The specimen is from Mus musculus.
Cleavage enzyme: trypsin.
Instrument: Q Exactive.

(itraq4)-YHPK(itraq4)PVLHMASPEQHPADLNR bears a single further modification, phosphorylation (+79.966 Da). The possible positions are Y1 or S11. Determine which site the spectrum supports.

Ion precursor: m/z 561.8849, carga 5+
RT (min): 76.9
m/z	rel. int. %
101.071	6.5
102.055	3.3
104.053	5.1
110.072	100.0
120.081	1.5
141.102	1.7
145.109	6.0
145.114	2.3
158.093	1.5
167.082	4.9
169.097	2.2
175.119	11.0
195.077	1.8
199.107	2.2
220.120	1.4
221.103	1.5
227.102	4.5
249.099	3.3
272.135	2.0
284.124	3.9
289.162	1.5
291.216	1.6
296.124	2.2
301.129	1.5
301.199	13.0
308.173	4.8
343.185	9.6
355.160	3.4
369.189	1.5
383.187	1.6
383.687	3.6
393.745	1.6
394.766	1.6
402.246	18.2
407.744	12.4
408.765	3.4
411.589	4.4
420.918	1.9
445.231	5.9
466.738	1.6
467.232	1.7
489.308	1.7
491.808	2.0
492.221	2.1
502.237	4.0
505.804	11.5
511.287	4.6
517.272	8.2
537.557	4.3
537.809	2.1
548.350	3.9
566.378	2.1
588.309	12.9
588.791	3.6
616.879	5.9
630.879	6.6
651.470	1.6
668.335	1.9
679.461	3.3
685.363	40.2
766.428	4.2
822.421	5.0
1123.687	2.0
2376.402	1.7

Placement on S11 fits b4++ at 407.744, b6++ at 505.804 and b8++ at 630.879; placement on Y1 does not. The modification is assigned to S11: (itraq4)-YHPK(itraq4)PVLHMAS(ph)PEQHPADLNR.

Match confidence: very high
Marked peaks: 175.119: y1 | 289.162: y2 | 402.246: y3 | 517.272: y4 | 588.309: y5 | 685.363: y6 | 343.185: y6++ | 822.421: y7 | 588.791: y10++ | 308.173: b1 | 445.231: b2 | 407.744: b4++ | 505.804: b6++ | 1123.687: b7 | 630.879: b8++ | 420.918: b8+++ | 158.093: y1-NH3 | 272.135: y2-NH3 | 668.335: y6-NH3 | 466.738: y8-H2O++ | 467.232: y8-NH3++ | 766.428: b11-H3PO4++ | 141.102: internal-PA-CO | 169.097: internal-PA | 199.107: internal-PE-CO | 227.102: internal-PE | 284.124: internal-PAD | 355.160: internal-PEQ | 492.221: internal-PEQH | 566.378: internal-PK(itraq4)PV | 679.461: internal-PK(itraq4)PVL | 101.071: Q immonium | 102.055: E immonium | 104.053: M immonium | 110.072: H immonium | 145.109: tag ion